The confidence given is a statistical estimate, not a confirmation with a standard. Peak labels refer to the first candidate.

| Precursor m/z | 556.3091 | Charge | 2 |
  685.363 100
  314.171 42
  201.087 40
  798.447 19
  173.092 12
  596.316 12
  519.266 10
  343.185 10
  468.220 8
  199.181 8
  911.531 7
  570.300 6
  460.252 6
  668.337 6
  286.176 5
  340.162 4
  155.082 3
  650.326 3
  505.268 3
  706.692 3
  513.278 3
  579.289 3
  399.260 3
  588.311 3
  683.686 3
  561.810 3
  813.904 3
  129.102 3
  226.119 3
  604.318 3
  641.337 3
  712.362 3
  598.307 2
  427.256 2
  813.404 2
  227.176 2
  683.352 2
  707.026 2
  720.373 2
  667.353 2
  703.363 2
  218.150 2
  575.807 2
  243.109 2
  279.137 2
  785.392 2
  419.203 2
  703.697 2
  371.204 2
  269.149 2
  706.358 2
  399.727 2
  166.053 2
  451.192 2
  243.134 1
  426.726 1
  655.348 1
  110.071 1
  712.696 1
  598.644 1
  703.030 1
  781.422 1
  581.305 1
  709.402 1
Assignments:
173.092 → a2
199.181 → int II-CO
201.087 → b2
218.150 → y2
226.119 → int PQ
227.176 → int II
243.109 → int QN
243.134 → int EI
286.176 → a3
314.171 → b3
340.162 → int PQN
343.185 → y6 2+
371.204 → int NQK
399.260 → a4
399.727 → y7 2+
427.256 → b4
460.252 → y4
468.220 → int PQNQ
588.311 → y5
596.316 → int PQNQK
668.337 → y6-NH3
685.363 → y6
781.422 → y7-NH3
798.447 → y7
911.531 → y8
Best match: AEIIPQNQKA, 99%
PTMs: none
Calculated mass: 1110.6033 Da
Error: +0.3 ppm
Explained intensity: 76%
Bonds covered: 6 of 9
Source protein: ATP synthase peripheral stalk subunit d, mitochondrial (ATP5PD, O75947)
Protein positions: 17-26
Residues the ladder does not order: A1-E2, N7-Q8, K9-A10

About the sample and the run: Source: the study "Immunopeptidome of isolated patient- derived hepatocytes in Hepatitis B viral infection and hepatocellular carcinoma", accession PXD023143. The sample under study is from Homo sapiens. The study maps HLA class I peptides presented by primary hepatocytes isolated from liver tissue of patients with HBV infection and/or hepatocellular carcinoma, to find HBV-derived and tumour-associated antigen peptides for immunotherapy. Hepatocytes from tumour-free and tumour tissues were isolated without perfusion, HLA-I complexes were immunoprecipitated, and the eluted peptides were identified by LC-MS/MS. Prep note: protease digestion skipped. Spectra were recorded on Orbitrap Fusion Lumos using HCD fragmentation.